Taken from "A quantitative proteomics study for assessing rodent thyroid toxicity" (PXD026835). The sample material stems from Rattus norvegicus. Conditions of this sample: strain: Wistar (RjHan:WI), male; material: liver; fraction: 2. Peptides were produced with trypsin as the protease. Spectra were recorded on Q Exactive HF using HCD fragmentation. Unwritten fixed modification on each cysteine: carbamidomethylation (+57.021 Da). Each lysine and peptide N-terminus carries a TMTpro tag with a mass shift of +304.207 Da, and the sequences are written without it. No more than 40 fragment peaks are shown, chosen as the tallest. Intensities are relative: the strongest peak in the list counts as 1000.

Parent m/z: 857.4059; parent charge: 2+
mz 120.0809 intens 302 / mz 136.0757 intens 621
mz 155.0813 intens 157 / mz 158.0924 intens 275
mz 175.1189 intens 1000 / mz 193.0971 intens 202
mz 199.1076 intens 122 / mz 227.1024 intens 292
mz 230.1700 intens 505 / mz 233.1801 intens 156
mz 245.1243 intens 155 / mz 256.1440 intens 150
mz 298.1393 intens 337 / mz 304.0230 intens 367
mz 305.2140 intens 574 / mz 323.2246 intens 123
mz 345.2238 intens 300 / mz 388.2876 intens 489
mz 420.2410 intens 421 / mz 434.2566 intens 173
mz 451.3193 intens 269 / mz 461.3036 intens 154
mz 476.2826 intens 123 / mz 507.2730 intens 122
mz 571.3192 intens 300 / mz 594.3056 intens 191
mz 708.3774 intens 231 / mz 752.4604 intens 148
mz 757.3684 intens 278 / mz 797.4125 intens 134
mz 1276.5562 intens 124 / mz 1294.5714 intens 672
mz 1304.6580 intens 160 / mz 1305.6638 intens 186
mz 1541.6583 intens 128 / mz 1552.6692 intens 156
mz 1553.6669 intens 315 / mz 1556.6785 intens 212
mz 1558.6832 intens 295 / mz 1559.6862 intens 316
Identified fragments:
ion	m/z
y1	175.1189
y4	476.2826
y7	797.4125
y11	1294.5714
b1	420.2410
b2	507.2730
b3	594.3056
b4	757.3684
y1-17	158.0924
y2-17	245.1243
y11-18	1276.5562
immonium F	120.0809
immonium Y	136.0757
tag ion	305.2140
Best candidate: DSSYCSSFTISR
ID confidence: 99%
Could also be: none
Mods: only the fixed ones | Chemical formula: C66[13C]7H113N17[15N]2O26S | Monoisotopic mass: 1712.8000 Da | Error: -1.6 ppm | Residues whose order the peaks leave open: S6-F8, T9-S11